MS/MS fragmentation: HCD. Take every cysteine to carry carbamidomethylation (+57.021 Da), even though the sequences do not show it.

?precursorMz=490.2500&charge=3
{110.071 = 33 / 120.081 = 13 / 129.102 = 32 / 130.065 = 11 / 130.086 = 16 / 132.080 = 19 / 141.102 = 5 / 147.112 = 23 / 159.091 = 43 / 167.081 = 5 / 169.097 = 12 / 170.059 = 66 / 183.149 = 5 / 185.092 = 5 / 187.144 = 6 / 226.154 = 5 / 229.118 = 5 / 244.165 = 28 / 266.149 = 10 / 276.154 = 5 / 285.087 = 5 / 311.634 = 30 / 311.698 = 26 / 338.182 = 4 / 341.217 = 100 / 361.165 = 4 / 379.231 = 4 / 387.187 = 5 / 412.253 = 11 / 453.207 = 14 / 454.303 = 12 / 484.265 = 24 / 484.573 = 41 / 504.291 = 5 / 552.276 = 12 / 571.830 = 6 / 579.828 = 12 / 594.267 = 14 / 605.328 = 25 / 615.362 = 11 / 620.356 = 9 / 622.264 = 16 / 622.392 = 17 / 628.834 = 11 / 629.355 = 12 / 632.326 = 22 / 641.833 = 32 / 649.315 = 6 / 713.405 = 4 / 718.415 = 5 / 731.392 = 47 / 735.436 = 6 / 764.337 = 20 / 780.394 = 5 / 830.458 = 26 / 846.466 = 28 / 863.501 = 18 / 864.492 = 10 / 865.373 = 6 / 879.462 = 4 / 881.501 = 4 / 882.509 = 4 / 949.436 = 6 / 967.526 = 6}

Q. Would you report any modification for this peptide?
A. No, none.

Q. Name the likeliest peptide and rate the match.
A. WDSIHVVEVQEK (prob. 99%)

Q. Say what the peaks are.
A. 731.392 y6 | 159.091 immonium W | 484.573 parent-NH3^3 | 110.071 immonium H | 129.102 y1-H2O | 641.833 y11^2 | 830.458 y7 | 484.265 y8^2 | 147.112 y1 | 632.326 y5 | 130.086 y1-NH3 | 453.207 internal DSIH | 967.526 y8 | 387.187 y3-NH3 | 276.154 y2 | 338.182 internal SIH